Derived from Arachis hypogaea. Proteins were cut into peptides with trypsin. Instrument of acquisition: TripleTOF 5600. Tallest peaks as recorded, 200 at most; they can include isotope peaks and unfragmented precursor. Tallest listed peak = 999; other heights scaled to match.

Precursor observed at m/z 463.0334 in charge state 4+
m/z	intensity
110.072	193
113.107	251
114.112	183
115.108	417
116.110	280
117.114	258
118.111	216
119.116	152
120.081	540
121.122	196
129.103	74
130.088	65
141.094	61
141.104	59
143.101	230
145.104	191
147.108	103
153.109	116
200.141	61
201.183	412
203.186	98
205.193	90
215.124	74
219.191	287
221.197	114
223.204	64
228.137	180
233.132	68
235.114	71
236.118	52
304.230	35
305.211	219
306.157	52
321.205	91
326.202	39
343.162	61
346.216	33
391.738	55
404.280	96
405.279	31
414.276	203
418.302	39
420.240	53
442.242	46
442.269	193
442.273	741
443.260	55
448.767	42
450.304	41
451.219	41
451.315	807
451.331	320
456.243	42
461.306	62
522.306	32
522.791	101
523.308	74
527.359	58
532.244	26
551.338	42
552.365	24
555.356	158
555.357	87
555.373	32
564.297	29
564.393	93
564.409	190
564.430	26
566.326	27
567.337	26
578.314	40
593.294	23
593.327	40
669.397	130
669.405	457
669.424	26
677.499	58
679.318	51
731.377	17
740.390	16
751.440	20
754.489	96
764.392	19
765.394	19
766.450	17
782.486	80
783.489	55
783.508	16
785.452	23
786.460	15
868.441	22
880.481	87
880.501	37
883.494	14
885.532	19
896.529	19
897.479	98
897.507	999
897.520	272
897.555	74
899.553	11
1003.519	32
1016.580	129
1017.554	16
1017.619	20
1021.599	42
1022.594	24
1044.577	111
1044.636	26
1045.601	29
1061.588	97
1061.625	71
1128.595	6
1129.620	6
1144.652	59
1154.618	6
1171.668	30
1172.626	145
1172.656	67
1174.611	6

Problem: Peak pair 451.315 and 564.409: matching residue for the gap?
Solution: For a gap of 113.094, the match is leucine or isoleucine (L/I), with residue mass 113.084.

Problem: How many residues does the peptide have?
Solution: Length: 10 residues.

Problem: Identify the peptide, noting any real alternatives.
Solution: [iTRAQ8plex]-HLNLDFQLIK[iTRAQ8plex]
Confidence: very high
Also possible: none in contention

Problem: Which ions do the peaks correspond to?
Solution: 897.507 is b5, 451.315 is y1, 442.273 is b1, 115.108 is reporter ion, 116.110 is reporter ion, 117.114 is reporter ion, 113.107 is reporter ion, 305.211 is cleaved tag, 118.111 is reporter ion, 414.276 is a1, 121.122 is reporter ion, 110.072 is Imm-H, 564.409 is y2, 114.112 is reporter ion, 555.356 is b2, 119.116 is reporter ion, 1172.626 is b7, 669.397 is b3, 1016.580 is a6, 1044.577 is b6, 522.791 is b6++, 754.489 is a4, 880.481 is b5-NH3, 782.486 is b4, 343.162 is int. NLD, 527.359 is a2, 677.499 is y3, 391.738 is b4++, 783.489 is b4 13C, 456.243 is int. LNLD, 578.314 is b7-NH3++, 326.202 is b3-H2O++, 1154.618 is b7-H2O

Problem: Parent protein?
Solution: Large ribosomal subunit protein uL6 alpha-beta domain-containing protein (Ahy_A07g032993, A0A444YAE6), residues 40 to 49; the same sequence is also encoded elsewhere (other genes: 3).

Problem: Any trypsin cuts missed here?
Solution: None present.

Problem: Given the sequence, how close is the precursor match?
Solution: The calculated m/z equals 463.0343; accordingly, the error equals -2.0 ppm.